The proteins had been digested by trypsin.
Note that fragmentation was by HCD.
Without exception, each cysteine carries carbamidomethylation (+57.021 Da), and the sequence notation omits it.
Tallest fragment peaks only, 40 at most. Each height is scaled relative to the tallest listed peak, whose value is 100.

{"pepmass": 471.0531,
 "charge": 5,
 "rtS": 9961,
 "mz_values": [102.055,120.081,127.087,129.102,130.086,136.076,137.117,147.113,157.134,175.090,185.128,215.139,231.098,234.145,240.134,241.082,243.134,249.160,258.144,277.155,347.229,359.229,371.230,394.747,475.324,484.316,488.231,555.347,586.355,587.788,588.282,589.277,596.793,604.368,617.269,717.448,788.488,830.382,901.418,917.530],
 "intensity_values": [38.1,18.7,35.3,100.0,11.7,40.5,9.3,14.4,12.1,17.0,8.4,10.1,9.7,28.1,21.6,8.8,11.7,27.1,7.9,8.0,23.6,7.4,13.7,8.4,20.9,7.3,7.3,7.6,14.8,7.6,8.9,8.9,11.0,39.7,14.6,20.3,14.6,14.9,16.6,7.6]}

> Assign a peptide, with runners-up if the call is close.
AMREENGLKYIEEAIEKLSK (0.99)

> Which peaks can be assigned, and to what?
102.055 [Imm-E], 129.102 [y1-H2O], 130.086 [y1-NH3], 136.076 [Imm-Y], 147.113 [y1], 157.134 [int(AI-CO)], 175.090 [a2], 185.128 [int(AI)], 215.139 [int(IE-CO)], 234.145 [y2], 240.134 [int(EK-H2O)], 243.134 [int(IE)], 249.160 [int(YI-CO)], 258.144 [int(EK)], 277.155 [int(YI)], 347.229 [y3], 359.229 [y6(2+)], 371.230 [int(IEK)], 394.747 [y7(2+)], 475.324 [y4], 484.316 [int(IEKL)], 488.231 [b4], 586.355 [y5-H2O], 587.788 [b10-H2O(2+)], 588.282 [b10-NH3(2+)], 589.277 [a5], 596.793 [b10(2+)], 604.368 [y5], 617.269 [b5], 717.448 [y6], 788.488 [y7], 901.418 [b8], 917.530 [y8]

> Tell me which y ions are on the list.
y1, y2, y3, y4, y5, y6, y7 and y8.

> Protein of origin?
Glutamine synthetase (GLUL, P15104), residues 260 to 279.

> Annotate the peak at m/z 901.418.
mz=901.418; ion=b8; description=the first 8 residues (AMREENGL), charge 1+

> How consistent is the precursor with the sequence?
Using the theoretical m/z of 471.0513, one obtains an error of +3.8 ppm.